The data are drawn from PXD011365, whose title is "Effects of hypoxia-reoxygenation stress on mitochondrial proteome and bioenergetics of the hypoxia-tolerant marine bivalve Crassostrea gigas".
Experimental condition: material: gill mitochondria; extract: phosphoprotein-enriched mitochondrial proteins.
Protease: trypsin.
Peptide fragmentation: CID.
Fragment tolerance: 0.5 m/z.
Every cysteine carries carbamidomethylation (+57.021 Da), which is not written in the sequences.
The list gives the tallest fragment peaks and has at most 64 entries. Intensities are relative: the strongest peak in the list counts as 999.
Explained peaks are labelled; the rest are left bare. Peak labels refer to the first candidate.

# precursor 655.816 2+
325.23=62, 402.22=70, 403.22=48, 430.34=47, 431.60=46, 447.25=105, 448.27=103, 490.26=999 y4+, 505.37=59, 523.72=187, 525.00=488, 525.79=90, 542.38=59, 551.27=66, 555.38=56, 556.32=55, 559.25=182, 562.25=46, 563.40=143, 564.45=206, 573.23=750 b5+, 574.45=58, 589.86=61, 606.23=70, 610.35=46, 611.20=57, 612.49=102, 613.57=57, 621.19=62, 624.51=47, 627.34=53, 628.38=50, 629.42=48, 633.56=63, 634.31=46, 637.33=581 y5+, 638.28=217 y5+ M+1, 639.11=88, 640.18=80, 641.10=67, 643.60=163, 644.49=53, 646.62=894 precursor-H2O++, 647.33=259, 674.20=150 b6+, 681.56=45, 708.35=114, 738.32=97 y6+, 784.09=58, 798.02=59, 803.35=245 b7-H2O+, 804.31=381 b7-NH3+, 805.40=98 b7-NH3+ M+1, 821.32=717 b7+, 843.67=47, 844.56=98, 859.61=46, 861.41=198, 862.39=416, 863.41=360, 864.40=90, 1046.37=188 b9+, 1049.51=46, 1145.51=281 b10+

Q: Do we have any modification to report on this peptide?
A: None to report.

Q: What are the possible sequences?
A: TLEDNTFPQVF
Match probability: 99%

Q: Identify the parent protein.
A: Pyruvate dehydrogenase E1 component subunit beta (A0A8W8LUK7), residues 344 to 354 (shared; other genes: 5).

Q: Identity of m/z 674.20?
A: For m/z 674.20, the assignment is b6+: the first 6 residues (TLEDNT), charge 1+.

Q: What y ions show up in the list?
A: y4, y5 and y6.